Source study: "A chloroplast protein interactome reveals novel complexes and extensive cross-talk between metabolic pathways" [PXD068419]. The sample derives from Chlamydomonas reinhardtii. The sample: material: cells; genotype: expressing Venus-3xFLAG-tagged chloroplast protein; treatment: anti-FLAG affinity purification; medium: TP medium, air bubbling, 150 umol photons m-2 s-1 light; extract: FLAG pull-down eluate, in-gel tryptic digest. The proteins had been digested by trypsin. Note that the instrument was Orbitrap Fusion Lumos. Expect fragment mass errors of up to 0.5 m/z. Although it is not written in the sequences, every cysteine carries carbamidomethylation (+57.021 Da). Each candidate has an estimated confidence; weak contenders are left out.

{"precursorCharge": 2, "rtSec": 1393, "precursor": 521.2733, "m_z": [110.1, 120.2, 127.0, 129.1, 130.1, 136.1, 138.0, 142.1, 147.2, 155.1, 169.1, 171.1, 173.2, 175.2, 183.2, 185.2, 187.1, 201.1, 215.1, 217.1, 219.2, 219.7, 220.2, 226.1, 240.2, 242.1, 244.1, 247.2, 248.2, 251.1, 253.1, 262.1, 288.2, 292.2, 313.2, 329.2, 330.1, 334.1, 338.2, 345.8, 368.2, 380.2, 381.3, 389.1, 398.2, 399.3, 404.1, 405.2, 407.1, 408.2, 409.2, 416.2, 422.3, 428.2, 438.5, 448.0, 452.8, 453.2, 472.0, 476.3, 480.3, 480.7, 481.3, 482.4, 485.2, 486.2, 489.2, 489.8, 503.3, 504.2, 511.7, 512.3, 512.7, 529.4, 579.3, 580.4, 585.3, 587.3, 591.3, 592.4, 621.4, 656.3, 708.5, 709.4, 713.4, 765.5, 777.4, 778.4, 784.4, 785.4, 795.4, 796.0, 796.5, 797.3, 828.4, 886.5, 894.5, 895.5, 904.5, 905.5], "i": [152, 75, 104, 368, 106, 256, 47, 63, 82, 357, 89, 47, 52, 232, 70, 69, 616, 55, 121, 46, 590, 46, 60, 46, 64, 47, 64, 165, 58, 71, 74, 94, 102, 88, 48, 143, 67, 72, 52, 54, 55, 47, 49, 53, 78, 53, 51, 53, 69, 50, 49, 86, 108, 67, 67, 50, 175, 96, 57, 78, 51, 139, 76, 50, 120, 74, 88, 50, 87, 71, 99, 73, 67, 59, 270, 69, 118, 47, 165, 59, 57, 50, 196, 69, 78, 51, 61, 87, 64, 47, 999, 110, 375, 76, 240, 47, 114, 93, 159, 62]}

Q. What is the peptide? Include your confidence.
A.
- M(+15.99)VSEYKIR, 99%

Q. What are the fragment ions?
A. y1 (175.2); y2 (288.2); y3 (416.2); y4 (579.3); y5 (708.5); y6 (795.4); y7 (894.5); b2 (247.2); b3 (334.1); a1 (120.2); a2 (219.2); immonium Y (136.1); y4 M+1 (580.4); y5 M+1 (709.4)

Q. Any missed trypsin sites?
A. Yes, 1: after K6.

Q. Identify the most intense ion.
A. The signal at m/z 795.4 is annotated y6: the last 6 residues (SEYKIR), charge 1+.

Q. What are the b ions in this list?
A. b2 and b3.

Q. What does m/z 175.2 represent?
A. Peak m/z 175.2 -> y1: the last residue (R), charge 1+.